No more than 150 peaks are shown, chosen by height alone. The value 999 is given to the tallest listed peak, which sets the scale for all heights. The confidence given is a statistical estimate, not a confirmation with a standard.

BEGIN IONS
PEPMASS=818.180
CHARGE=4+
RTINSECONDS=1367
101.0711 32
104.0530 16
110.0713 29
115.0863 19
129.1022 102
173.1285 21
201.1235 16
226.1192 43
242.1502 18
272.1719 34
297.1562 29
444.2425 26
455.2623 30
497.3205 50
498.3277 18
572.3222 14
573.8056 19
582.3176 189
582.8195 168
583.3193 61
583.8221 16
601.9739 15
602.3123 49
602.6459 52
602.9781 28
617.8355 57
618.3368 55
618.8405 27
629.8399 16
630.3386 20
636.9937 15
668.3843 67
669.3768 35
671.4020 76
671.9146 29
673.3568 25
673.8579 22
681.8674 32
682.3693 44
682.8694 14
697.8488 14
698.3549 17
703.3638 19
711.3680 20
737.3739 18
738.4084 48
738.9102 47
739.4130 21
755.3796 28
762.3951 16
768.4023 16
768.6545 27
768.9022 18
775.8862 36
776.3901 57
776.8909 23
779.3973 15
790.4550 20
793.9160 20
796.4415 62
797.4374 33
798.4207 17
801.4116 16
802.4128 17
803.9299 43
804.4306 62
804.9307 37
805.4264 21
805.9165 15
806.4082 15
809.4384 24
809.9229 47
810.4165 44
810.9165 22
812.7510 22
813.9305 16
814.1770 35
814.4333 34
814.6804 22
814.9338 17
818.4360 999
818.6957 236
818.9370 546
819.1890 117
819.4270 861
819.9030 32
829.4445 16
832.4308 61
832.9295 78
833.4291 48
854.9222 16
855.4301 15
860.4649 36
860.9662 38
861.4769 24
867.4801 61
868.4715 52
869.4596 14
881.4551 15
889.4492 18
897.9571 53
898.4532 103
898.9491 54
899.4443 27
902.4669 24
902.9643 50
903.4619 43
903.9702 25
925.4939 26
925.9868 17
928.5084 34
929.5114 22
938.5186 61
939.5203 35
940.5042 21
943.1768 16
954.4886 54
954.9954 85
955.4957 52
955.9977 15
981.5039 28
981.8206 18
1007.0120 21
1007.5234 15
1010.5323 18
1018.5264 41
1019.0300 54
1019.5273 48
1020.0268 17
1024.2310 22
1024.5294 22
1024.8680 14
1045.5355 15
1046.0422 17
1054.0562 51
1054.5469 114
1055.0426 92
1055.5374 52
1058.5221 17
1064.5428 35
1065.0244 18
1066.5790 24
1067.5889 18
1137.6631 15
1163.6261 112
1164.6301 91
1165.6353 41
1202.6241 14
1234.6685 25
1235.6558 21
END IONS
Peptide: VTKDGKEAVSKDYEIMLQAPQAAQGNPKPR (prob. 0.99)
Calculated mass: 3268.6874 Da | Share of listed intensity explained: 40% | Backbone bonds with an ion: 20 of 29 | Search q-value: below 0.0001 | Protein match: Beta-hexosaminidase Amuc_2136 (Amuc_2136, B2UPR7) | Position in protein: 83-112 | Organism: Akkermansia muciniphila
Annotation: 101.0711: imm Q, 104.0530: imm M, 173.1285: a2, 201.1235: b2, 226.1192: internal PQ, 242.1502: internal LQ, 272.1719: y2, 297.1562: internal QAP, 444.2425: b4, 497.3205: y4, 498.3277: y4 isotope, 572.3222: b11++, 573.8056: y11-NH3++, 582.3176: y11++, 582.8195: y11++ isotope, 583.3193: y11++ 2nd isotope, 583.8221: y11++ 3rd isotope, 617.8355: y12++, 618.3368: y12++ isotope, 618.8405: y12++ 2nd isotope, 629.8399: b12++, 630.3386: b12++ isotope, 668.3843: y6, 673.3568: y13-NH3++, 673.8579: y13-NH3++ isotope, 681.8674: y13++, 682.3693: y13++ isotope, 682.8694: y13++ 2nd isotope, 711.3680: b13++, 738.4084: y14++, 738.9102: y14++ isotope, 739.4130: y14++ 2nd isotope, 775.8862: b14++, 776.3901: b14++ isotope, 776.8909: b14++ 2nd isotope, 796.4415: y7, 803.9299: y15++, 804.4306: y15++ isotope, 804.9307: y15++ 2nd isotope, 805.4264: y15++ 3rd isotope, 813.9305: p-NH3++++, 814.1770: p-NH3++++ isotope, 814.4333: y22+++, 829.4445: b8, 832.4308: b15++, 832.9295: b15++ isotope, 833.4291: b15++ 2nd isotope, 860.4649: y16++, 860.9662: y16++ isotope, 867.4801: y8, 889.4492: b16-NH3++, 897.9571: b16++, 898.4532: b16++ isotope, 898.9491: b16++ 2nd isotope, 899.4443: b16++ 3rd isotope, 928.5084: b9, 929.5114: b9 isotope, 938.5186: y9, 939.5203: y9 isotope, 954.4886: b17++, 954.9954: b17++ isotope, 955.4957: b17++ 2nd isotope, 955.9977: b17++ 3rd isotope, 1018.5264: b18++, 1019.0300: b18++ isotope, 1019.5273: b18++ 2nd isotope, 1020.0268: b18++ 3rd isotope, 1045.5355: b19-NH3++, 1046.0422: b19-NH3++ isotope, 1066.5790: y10, 1067.5889: y10 isotope, 1163.6261: y11, 1164.6301: y11 isotope, 1165.6353: y11 2nd isotope, 1234.6685: y12

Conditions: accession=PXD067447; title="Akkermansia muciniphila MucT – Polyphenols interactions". The specimen is from Akkermansia muciniphila ATCC BAA-835. Proteolysis was carried out with trypsin. Fragmentation by HCD; spectra measured on Orbitrap Exploris 480.